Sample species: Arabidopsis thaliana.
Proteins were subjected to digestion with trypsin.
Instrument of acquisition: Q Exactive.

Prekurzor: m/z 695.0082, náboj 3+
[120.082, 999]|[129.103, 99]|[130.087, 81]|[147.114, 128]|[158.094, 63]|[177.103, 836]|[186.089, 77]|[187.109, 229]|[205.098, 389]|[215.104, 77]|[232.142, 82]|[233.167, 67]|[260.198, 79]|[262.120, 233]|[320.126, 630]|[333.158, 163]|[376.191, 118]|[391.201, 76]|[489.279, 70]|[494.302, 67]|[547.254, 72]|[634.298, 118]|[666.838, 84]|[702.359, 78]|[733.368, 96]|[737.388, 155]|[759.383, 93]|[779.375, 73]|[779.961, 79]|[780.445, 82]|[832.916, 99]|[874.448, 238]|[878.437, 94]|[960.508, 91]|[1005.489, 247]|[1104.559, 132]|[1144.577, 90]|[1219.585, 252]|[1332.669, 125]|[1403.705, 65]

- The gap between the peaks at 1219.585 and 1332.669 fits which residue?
  Gap: 113.084 | Match: leucine or isoleucine (L/I) | Residue mass: 113.084

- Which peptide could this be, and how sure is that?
  - GFDVFNALDVMHNESFLK - 0.99

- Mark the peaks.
  F immonium	120.082
a2	177.103
b3	320.126
b2	205.098
y10	1219.585
y8	1005.489
y7	874.448
int FN	262.120
int DV-CO	187.109
int FNA	333.158
y6	737.388
y9	1104.559
y1	147.114
y11	1332.669
y1-H2O	129.103
y14 2+	832.916
y13 2+	759.383
y11 2+	666.838
y1-NH3	130.087
y2	260.198
y12 2+	702.359
int NA	186.089
int DV	215.104
y4	494.302
y12	1403.705
int NA-CO	158.094

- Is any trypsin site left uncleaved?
  Missed cleavages: none.